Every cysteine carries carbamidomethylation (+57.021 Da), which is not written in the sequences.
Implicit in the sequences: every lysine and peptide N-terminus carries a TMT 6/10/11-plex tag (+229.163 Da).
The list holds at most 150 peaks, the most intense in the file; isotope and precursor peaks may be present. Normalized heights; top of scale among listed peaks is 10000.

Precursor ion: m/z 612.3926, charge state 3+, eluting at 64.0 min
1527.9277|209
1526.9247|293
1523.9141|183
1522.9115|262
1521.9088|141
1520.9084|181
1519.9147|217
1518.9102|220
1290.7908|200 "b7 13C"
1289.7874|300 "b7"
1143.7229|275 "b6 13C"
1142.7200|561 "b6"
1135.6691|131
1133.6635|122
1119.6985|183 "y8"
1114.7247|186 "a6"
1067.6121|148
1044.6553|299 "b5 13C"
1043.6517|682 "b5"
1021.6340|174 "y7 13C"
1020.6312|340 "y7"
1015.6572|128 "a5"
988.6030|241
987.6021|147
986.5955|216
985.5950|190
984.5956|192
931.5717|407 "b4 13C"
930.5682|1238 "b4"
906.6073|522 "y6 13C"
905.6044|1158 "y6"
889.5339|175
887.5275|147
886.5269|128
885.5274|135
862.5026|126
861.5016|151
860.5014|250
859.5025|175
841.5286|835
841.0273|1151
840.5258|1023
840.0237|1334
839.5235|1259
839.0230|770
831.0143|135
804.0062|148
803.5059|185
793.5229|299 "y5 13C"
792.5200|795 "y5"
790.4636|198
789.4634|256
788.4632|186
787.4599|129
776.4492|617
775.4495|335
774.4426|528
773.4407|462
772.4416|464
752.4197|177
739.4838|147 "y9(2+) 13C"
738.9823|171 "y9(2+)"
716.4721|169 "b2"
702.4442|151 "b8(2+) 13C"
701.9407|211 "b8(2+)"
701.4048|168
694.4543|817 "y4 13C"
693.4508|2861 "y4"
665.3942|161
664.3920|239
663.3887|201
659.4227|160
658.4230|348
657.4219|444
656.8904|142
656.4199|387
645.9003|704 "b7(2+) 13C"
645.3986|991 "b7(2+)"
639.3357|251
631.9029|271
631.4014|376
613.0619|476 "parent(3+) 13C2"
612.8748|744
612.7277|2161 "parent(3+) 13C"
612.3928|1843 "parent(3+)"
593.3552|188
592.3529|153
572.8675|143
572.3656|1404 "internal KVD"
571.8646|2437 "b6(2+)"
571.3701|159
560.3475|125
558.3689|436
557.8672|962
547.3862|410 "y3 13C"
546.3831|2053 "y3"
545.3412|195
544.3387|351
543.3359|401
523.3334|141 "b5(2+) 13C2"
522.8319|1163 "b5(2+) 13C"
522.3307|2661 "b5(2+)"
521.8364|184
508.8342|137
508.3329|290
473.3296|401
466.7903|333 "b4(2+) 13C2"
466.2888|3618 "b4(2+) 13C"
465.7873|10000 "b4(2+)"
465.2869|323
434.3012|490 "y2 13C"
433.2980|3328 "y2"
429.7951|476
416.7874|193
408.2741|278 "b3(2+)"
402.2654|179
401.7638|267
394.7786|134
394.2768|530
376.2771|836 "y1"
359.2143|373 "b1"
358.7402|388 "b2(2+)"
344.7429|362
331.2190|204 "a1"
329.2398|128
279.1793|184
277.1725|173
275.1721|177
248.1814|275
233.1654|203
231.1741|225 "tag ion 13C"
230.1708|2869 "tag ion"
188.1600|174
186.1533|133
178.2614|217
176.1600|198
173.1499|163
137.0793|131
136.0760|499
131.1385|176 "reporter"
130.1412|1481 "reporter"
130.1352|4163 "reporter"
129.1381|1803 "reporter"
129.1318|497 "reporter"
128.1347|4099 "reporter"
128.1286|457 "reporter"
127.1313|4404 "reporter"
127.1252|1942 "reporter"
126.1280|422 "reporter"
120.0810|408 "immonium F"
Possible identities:
#1 EKVDLVFLGK, 99%
Modified residues: only the fixed ones | Calculated mass: 1834.1537 Da | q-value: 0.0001 | From protein: Electron transfer flavoprotein subunit beta (Etfb, G3IDB9) | Location: 115-124 | Order not fixed by the main ion series: none
Likely co-fragmented peptide: VVDLMAYM[+15.9949]ASKE, charge 3, m/z 611.00; its peaks: b3 543.3359 | y3 592.3529 | b4 656.4199 | y4 663.3887 | b5 787.4599

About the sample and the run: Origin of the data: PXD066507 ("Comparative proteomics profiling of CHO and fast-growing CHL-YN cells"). The sample was prepared from Cricetulus griseus. Conditions of this sample: tmt channels: CHO-K1-IgG cells, CHL-YN-IgG cells, lung tissue (triplicates); fraction: 24. Protease: trypsin. Setup: Orbitrap Fusion Lumos, HCD.